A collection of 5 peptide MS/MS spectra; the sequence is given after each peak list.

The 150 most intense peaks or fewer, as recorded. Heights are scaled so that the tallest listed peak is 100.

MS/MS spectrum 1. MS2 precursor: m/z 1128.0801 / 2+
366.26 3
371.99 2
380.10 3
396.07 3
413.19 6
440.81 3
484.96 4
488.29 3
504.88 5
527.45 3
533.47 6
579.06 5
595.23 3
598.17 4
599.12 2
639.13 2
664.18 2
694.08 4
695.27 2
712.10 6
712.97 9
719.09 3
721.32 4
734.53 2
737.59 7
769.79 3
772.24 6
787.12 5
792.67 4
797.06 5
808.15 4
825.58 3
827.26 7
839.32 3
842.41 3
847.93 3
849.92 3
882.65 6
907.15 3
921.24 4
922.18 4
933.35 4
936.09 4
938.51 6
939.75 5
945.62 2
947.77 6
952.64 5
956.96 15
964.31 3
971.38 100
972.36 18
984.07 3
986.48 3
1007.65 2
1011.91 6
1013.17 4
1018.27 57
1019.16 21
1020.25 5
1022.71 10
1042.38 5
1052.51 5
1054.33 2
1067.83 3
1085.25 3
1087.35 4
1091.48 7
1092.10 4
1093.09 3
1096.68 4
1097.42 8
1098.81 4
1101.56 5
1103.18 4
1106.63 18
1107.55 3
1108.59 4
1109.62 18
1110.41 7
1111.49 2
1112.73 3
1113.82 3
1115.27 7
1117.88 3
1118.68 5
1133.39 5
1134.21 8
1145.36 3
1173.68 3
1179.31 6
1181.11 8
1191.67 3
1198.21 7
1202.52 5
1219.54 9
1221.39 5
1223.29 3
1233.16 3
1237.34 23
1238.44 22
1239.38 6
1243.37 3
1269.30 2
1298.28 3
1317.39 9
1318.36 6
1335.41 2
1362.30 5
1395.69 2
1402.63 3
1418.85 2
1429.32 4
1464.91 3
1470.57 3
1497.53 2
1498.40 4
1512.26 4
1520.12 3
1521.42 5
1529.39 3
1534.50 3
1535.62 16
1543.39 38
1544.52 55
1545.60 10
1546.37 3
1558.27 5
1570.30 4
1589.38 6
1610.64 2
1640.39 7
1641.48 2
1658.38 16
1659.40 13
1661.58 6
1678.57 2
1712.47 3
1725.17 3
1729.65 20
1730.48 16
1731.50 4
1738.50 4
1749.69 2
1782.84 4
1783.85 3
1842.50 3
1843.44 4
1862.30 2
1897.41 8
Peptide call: LDALIADPEGELPAETFNALR, 99%
Elemental formula: C100H159N25O34 | Calculated mass: 2254.1481 Da | Matched intensity: 27% | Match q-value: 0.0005 | Observed mass: 2254.146 Da
Peak assignments:
ion	m/z
b6-18	579.06
b7-18	694.08
b7-18 M+1	695.27
b7	712.10
y8	921.24
y9	1018.27
y9 M+1	1019.16
b12-18	1219.54
b12	1237.34
b12 M+1	1238.44
y12	1317.39
y12 M+1	1318.36
b15	1534.50
y14	1543.39
y15	1658.38
y15 M+1	1659.40
y16	1729.65
y16 M+1	1730.48

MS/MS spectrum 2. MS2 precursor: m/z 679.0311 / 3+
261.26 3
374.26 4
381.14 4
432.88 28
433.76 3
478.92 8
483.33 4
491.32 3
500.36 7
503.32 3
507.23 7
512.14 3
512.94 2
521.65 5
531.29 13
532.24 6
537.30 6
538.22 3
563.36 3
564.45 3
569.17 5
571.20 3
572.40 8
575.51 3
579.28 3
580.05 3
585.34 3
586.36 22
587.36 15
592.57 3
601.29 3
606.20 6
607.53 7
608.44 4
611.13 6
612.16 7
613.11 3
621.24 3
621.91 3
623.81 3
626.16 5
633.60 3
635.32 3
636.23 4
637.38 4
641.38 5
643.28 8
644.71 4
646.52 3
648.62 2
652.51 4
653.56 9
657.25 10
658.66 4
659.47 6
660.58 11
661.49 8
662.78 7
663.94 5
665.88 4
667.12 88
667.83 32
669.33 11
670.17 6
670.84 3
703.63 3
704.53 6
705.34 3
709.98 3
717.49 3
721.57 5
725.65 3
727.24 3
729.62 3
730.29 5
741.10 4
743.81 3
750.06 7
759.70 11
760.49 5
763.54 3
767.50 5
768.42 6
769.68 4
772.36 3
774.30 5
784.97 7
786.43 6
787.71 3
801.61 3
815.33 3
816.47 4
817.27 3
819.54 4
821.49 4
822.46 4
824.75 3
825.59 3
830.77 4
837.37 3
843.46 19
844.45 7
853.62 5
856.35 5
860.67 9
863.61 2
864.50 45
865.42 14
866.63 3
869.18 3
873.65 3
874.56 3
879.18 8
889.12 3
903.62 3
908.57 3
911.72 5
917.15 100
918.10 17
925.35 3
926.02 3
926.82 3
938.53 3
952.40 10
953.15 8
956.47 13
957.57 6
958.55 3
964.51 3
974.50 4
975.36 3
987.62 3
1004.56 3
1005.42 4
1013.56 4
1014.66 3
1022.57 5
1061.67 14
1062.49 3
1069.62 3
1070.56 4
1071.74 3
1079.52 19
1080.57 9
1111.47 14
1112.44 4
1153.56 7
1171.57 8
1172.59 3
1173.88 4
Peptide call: IASDITELIGGTPMVYLNK, 99%
Elemental formula: C91H151N21O29S | Calculated mass: 2034.0707 Da | Matched intensity: 36% | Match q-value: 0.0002 | Observed mass: 2034.071 Da
Peak assignments:
ion	m/z
y3	374.26
y7^2+	432.88
b9^2+	478.92
b5	500.36
y10-18^2+	531.29
y4	537.30
b12^2+	586.36
b6	601.29
y12^2+	653.56
b7	730.29
y6	767.50
b8	843.46
b8 M+1	844.45
y7	864.50
y7 M+1	865.42
b17-18^2+	879.18
y17-18^2+	917.15
b9	956.47
b9 M+1	957.57
b10	1013.56
y9	1022.57
b11	1070.56
b11 M+1	1071.74
y10	1079.52
y10 M+1	1080.57
b12	1171.57
b12 M+1	1172.59

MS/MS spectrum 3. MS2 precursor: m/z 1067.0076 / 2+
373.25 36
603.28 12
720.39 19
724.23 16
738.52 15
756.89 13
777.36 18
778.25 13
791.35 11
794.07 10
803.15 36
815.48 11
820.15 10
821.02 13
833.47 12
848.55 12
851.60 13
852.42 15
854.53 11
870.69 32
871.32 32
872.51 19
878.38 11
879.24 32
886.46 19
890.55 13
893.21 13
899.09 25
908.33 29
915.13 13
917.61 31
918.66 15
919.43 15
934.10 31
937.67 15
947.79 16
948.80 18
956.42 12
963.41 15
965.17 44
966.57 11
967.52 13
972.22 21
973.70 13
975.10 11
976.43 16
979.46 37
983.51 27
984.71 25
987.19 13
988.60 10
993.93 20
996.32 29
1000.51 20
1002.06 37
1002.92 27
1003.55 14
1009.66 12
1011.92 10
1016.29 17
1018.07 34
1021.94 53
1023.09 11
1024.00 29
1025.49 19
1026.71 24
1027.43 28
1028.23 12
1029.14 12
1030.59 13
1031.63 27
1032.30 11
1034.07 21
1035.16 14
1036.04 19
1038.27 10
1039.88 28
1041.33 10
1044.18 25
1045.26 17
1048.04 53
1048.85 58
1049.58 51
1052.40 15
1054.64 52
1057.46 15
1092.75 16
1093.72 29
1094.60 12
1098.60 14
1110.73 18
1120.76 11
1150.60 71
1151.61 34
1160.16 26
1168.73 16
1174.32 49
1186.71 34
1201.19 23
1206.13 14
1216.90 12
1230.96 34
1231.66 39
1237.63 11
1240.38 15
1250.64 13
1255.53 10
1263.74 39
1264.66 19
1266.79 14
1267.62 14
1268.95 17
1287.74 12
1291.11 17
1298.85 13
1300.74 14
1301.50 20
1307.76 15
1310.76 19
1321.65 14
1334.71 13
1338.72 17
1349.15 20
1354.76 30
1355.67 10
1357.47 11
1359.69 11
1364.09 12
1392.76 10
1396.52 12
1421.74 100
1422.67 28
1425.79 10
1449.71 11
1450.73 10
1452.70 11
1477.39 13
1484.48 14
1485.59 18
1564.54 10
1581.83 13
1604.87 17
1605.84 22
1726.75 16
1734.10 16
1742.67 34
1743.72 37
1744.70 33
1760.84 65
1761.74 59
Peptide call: GSFTQYDALGNAMQYIPTR, 90%
Elemental formula: C94H141N25O30S | Calculated mass: 2131.9997 Da | Matched intensity: 15% | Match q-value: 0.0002 | Observed mass: 2132.001 Da
Peak assignments:
ion	m/z
y3	373.25
y6	777.36
b8-18	852.42
y8	979.46
b9	983.51
y9	1093.72
y9 M+1	1094.60
y10	1150.60
y10 M+1	1151.61
y11	1263.74
y11 M+1	1264.66
y12	1334.71
y13	1449.71
y13 M+1	1450.73
b16	1760.84
b16 M+1	1761.74

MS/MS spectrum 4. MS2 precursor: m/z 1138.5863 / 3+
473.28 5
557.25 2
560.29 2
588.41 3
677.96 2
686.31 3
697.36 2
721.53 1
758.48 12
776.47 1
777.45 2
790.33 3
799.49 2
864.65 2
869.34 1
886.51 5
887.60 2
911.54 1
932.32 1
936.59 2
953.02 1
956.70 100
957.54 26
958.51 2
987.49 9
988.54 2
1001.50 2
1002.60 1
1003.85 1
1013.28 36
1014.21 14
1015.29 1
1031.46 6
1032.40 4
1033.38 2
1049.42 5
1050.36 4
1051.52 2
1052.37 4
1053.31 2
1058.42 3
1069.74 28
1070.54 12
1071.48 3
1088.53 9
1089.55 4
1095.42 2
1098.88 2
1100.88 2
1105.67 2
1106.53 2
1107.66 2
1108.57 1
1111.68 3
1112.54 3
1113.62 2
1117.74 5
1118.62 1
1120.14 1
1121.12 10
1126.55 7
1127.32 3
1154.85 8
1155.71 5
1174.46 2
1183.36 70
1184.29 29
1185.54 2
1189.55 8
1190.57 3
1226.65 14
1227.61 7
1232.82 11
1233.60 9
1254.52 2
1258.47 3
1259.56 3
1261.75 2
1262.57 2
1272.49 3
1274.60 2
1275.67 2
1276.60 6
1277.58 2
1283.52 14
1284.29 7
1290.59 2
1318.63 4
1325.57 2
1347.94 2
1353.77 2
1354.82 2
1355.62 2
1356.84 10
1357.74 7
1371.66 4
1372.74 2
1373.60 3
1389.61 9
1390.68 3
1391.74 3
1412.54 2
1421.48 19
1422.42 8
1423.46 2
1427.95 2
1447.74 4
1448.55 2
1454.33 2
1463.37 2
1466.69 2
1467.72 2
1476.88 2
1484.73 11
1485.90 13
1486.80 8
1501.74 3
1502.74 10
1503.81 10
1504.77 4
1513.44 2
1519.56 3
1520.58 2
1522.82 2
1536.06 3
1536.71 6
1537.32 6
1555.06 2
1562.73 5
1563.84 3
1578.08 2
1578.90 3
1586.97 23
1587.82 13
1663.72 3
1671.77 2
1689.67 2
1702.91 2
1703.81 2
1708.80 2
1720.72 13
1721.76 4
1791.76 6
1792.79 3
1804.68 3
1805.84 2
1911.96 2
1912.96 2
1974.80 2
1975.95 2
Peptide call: IQTTEEM[Oxidation]TVGGILLPSSAQSKPQGGEVVAVGEGK, 99%
Elemental formula: C145H245N39O53S | Calculated mass: 3412.7396 Da | Matched intensity: 52% | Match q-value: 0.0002 | Observed mass: 3412.737 Da
Peak assignments:
ion	m/z
y8	758.48
y18^2+	864.65
y20^2+	956.70
b19^2+	987.49
y11	1001.50
y11 M+1	1002.60
y21^2+	1013.28
b9-18	1031.46
b9	1049.42
b9 M+1	1050.36
y22^2+	1069.74
b10-18	1088.53
y12-18	1111.68
y24^2+	1154.85
y25^2+	1183.36
y13	1226.65
y13 M+1	1227.61
y26^2+	1232.82
b12	1276.60
b12 M+1	1277.58
y27^2+	1283.52
y28^2+	1356.84
b13-18	1371.66
b13	1389.61
b13 M+1	1390.68
y29^2+	1421.48
b14-18	1484.73
y30^2+	1485.90
b14	1502.74
b14 M+1	1503.81
y32^2+	1586.97
y20	1911.96
y20 M+1	1912.96

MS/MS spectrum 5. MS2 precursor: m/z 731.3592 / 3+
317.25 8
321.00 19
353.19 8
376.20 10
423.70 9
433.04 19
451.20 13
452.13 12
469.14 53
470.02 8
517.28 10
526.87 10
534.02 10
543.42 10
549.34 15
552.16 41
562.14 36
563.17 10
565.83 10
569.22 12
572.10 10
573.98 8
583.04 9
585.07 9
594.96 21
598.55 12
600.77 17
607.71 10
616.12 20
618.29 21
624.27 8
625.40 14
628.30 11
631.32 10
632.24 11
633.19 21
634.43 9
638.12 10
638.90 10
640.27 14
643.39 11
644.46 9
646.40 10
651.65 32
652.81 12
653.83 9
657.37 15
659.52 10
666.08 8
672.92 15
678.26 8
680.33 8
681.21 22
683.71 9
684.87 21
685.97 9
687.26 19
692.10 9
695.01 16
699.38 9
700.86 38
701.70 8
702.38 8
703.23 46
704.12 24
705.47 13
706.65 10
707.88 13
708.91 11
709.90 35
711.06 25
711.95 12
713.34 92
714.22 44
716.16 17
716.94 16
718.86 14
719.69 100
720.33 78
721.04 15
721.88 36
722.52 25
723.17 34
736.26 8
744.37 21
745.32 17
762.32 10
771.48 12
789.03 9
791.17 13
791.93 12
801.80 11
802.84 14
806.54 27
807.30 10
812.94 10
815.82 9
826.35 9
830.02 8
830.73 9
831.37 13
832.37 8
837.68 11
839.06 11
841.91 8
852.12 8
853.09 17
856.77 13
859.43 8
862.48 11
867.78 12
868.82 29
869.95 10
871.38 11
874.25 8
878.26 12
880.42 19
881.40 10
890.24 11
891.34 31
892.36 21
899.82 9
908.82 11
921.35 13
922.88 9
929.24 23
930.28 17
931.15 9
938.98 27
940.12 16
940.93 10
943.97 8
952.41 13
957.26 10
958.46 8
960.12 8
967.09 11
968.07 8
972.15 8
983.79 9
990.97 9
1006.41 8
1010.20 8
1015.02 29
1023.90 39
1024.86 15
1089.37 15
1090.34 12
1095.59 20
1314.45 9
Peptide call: LFSELIQEEPQSASAWSNR, 90%
Elemental formula: C96H146N26O33 | Calculated mass: 2191.0546 Da | Matched intensity: 18% | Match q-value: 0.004 | Observed mass: 2191.056 Da
Peak assignments:
ion	m/z
y5^2+	317.25
y3	376.20
y10^2+	552.16
y4	562.14
y4 M+1	563.17
y5	633.19
y12^2+	681.21
b6	703.23
b6 M+1	704.12
y6	720.33
y13-18^2+	736.26
y7	791.17
y14^2+	801.80
b15^2+	815.82
b7	831.37
b7 M+1	832.37
y8	878.26
y16^2+	922.88
b17^2+	952.41
y9	1006.41
b9	1089.37
b9 M+1	1090.34
b11	1314.45

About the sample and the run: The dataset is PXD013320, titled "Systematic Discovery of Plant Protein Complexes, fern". Derived from Ceratopteris richardii. Protease for the digest: trypsin. Instrument of acquisition: Orbitrap Fusion. Fragment masses are of low resolution, good to about 0.5 m/z.